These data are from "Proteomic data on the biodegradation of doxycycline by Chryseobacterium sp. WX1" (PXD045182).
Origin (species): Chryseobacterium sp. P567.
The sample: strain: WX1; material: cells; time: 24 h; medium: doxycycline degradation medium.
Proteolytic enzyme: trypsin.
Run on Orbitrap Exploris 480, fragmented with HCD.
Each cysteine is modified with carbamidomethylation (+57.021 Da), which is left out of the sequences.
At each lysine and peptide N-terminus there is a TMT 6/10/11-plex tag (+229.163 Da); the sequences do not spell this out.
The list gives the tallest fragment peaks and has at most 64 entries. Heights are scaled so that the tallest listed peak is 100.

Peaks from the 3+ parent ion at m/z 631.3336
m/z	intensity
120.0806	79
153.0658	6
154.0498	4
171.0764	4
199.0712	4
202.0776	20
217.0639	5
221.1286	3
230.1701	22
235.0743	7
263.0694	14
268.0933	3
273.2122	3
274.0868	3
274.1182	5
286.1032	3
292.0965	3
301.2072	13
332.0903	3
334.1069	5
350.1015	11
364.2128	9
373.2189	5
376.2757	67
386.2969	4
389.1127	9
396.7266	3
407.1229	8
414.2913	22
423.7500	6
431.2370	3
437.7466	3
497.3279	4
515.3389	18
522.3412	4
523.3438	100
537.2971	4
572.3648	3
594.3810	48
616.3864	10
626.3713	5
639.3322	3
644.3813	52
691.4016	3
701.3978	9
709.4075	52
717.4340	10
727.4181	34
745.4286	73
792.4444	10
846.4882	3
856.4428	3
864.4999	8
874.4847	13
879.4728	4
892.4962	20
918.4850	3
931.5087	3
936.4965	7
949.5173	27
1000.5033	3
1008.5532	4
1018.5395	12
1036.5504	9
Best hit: AITETFGSM(ox)DAFK (99%)
Molecular formula: C79[13C]8H136N16[15N]2O26S
Precursor mass error: -0.7 ppm
Cleavages seen: 12 of 12
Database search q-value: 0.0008
Protein match: Superoxide dismutase (EU348_12600, A0A411DNS1)
Location: 118-130
What each peak is:
- 376.2757: y1
- 523.3438: y2
- 594.3810: y3
- 709.4075: y4
- 856.4428: y5
- 1000.5033: y7
- 301.2072: b1
- 414.2913: b2
- 515.3389: b3
- 644.3813: b4
- 745.4286: b5
- 892.4962: b6
- 949.5173: b7
- 1036.5504: b8
- 691.4016: y4-H2O
- 792.4444: y5-CH4SO
- 879.4728: y6-CH4SO
- 936.4965: y7-CH4SO
- 497.3279: b3-H2O
- 626.3713: b4-H2O
- 727.4181: b5-H2O
- 874.4847: b6-H2O
- 931.5087: b7-H2O
- 1018.5395: b8-H2O
- 273.2122: a1
- 386.2969: a2
- 616.3864: a4
- 717.4340: a5
- 864.4999: a6
- 1008.5532: a8
- 217.0639: int SM(ox)-H2O
- 235.0743: int SM(ox)
- 263.0694: int M(ox)D
- 274.0868: int GSM(ox)-H2O
- 292.0965: int GSM(ox)
- 332.0903: int SM(ox)D-H2O
- 334.1069: int M(ox)DA
- 350.1015: int SM(ox)D
- 407.1229: int GSM(ox)D
- 120.0806: imm. F
- 230.1701: intact tag